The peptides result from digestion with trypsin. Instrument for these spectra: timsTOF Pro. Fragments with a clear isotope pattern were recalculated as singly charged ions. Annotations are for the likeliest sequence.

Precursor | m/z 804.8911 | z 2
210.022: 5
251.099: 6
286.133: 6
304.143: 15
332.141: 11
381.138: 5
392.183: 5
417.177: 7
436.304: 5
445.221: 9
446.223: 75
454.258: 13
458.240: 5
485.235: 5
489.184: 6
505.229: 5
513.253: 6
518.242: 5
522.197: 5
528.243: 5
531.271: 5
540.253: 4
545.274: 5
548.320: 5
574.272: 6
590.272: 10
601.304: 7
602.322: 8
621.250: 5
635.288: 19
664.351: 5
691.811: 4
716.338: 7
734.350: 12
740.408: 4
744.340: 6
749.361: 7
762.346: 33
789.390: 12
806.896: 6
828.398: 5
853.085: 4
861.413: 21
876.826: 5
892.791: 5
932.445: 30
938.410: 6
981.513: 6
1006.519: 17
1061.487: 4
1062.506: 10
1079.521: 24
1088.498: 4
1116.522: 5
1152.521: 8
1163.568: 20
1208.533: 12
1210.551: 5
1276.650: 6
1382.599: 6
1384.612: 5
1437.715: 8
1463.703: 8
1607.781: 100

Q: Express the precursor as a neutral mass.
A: (m/z − 1.00728) × 2 = 1607.768 Da.

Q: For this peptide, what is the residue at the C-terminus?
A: K, lysine.

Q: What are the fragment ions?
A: 446.223 y4, 602.322 y6 +GV, 762.346 y7 +C(cam), 861.413 y8 +V, 932.445 y9 +A, 1079.521 y10 +F, 540.253 y10^2, 1210.551 y11 +M, 1382.599 y13 +DG, 691.811 y13^2, 1163.568 b11, 332.141 y3-17, 744.340 y7-18, 1062.506 y10-17, 417.177 int(LDGM)

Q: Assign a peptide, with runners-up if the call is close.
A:
1) ILDGMFAVC(cam)GVPDSK, probability 0.99

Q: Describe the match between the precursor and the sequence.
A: The calculated m/z is 804.8917, so the error is -0.7 ppm.

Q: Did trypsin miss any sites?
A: No, none.

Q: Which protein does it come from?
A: Histidine--tRNA ligase, cytoplasmic (Hars1, Q61035), residues 216 to 230.